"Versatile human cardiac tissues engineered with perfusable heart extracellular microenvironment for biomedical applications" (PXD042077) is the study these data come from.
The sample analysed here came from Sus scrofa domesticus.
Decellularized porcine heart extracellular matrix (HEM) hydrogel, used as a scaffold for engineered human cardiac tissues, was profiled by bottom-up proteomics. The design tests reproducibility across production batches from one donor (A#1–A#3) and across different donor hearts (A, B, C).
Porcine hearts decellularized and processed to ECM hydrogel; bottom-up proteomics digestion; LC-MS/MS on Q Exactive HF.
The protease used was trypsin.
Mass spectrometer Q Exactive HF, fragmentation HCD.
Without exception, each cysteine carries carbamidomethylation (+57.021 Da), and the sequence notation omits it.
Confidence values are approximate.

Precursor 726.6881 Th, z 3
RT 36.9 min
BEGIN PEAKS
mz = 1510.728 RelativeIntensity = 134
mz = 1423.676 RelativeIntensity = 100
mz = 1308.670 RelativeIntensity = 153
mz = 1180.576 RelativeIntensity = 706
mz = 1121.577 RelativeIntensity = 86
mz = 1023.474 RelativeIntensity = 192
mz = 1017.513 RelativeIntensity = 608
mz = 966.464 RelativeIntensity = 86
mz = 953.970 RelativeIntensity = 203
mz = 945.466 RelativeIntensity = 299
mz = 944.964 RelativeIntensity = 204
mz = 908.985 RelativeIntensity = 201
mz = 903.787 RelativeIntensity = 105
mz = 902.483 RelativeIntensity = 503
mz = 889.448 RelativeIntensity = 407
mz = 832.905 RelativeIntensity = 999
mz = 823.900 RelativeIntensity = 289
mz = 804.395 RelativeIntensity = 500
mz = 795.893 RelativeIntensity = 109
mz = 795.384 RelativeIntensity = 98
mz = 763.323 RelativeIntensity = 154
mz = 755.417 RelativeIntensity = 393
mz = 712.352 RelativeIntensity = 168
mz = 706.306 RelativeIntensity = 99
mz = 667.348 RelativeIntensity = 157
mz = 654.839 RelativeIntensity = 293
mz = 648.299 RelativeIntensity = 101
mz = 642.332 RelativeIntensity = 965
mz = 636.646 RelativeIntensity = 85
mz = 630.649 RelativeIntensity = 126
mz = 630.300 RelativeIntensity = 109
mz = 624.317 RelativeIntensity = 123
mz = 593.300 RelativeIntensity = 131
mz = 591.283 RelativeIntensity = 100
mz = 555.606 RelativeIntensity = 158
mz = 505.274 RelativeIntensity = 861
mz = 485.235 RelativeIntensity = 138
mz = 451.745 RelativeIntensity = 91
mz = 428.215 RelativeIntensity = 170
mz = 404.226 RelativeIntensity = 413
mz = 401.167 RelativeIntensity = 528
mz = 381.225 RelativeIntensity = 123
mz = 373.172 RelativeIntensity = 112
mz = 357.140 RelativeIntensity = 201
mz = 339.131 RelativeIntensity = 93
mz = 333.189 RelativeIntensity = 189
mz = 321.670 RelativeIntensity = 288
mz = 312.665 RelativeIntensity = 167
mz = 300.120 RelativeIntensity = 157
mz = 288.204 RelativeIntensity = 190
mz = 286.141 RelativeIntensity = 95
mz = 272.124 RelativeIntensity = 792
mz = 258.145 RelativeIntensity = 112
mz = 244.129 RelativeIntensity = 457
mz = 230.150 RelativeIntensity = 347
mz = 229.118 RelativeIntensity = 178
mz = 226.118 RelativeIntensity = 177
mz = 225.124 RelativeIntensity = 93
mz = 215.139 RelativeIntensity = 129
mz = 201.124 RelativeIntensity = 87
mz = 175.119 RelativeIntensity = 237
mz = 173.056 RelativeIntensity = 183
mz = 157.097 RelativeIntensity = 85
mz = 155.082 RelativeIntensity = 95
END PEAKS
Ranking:
1) DGVELGPSDKYDFLHTAGTR (near certain, 99%)
PTMs: none
Elemental formula: C95H144N26O33
Precursor mass error: +1.6 ppm
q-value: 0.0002
Precursor neutral mass: 2177.042 Da
Order not fixed by the main ion series: D1-G2, G18-T19
Interpreted peaks:
BEGIN PEAKS
mz = 1510.728 RelativeIntensity = 134 ion = y13
mz = 1423.676 RelativeIntensity = 100 ion = unassigned
mz = 1308.670 RelativeIntensity = 153 ion = y11
mz = 1180.576 RelativeIntensity = 706 ion = y10
mz = 1121.577 RelativeIntensity = 86 ion = unassigned
mz = 1023.474 RelativeIntensity = 192 ion = unassigned
mz = 1017.513 RelativeIntensity = 608 ion = y9
mz = 966.464 RelativeIntensity = 86 ion = unassigned
mz = 953.970 RelativeIntensity = 203 ion = y17^2
mz = 945.466 RelativeIntensity = 299 ion = y17-H2O^2 13C
mz = 944.964 RelativeIntensity = 204 ion = y17-H2O^2
mz = 908.985 RelativeIntensity = 201 ion = unassigned
mz = 903.787 RelativeIntensity = 105 ion = unassigned
mz = 902.483 RelativeIntensity = 503 ion = y8
mz = 889.448 RelativeIntensity = 407 ion = y16^2
mz = 832.905 RelativeIntensity = 999 ion = y15^2
mz = 823.900 RelativeIntensity = 289 ion = y15-H2O^2
mz = 804.395 RelativeIntensity = 500 ion = y14^2
mz = 795.893 RelativeIntensity = 109 ion = unassigned
mz = 795.384 RelativeIntensity = 98 ion = y14-H2O^2
mz = 763.323 RelativeIntensity = 154 ion = unassigned
mz = 755.417 RelativeIntensity = 393 ion = y7
mz = 712.352 RelativeIntensity = 168 ion = y12^2
mz = 706.306 RelativeIntensity = 99 ion = internal PSDKYD
mz = 667.348 RelativeIntensity = 157 ion = unassigned
mz = 654.839 RelativeIntensity = 293 ion = y11^2
mz = 648.299 RelativeIntensity = 101 ion = unassigned
mz = 642.332 RelativeIntensity = 965 ion = y6
mz = 636.646 RelativeIntensity = 85 ion = unassigned
mz = 630.649 RelativeIntensity = 126 ion = unassigned
mz = 630.300 RelativeIntensity = 109 ion = unassigned
mz = 624.317 RelativeIntensity = 123 ion = y6-H2O
mz = 593.300 RelativeIntensity = 131 ion = unassigned
mz = 591.283 RelativeIntensity = 100 ion = unassigned
mz = 555.606 RelativeIntensity = 158 ion = unassigned
mz = 505.274 RelativeIntensity = 861 ion = y5
mz = 485.235 RelativeIntensity = 138 ion = unassigned
mz = 451.745 RelativeIntensity = 91 ion = y8^2
mz = 428.215 RelativeIntensity = 170 ion = internal PSDK
mz = 404.226 RelativeIntensity = 413 ion = y4
mz = 401.167 RelativeIntensity = 528 ion = b4
mz = 381.225 RelativeIntensity = 123 ion = unassigned
mz = 373.172 RelativeIntensity = 112 ion = a4
mz = 357.140 RelativeIntensity = 201 ion = internal GPSD
mz = 339.131 RelativeIntensity = 93 ion = unassigned
mz = 333.189 RelativeIntensity = 189 ion = y3
mz = 321.670 RelativeIntensity = 288 ion = y6^2
mz = 312.665 RelativeIntensity = 167 ion = y6-H2O^2
mz = 300.120 RelativeIntensity = 157 ion = internal PSD
mz = 288.204 RelativeIntensity = 190 ion = unassigned
mz = 286.141 RelativeIntensity = 95 ion = internal GVE
mz = 272.124 RelativeIntensity = 792 ion = b3
mz = 258.145 RelativeIntensity = 112 ion = unassigned
mz = 244.129 RelativeIntensity = 457 ion = a3
mz = 230.150 RelativeIntensity = 347 ion = unassigned
mz = 229.118 RelativeIntensity = 178 ion = internal VE
mz = 226.118 RelativeIntensity = 177 ion = unassigned
mz = 225.124 RelativeIntensity = 93 ion = unassigned
mz = 215.139 RelativeIntensity = 129 ion = unassigned
mz = 201.124 RelativeIntensity = 87 ion = internal VE-CO
mz = 175.119 RelativeIntensity = 237 ion = y1
mz = 173.056 RelativeIntensity = 183 ion = b2
mz = 157.097 RelativeIntensity = 85 ion = internal GV
mz = 155.082 RelativeIntensity = 95 ion = internal GP
END PEAKS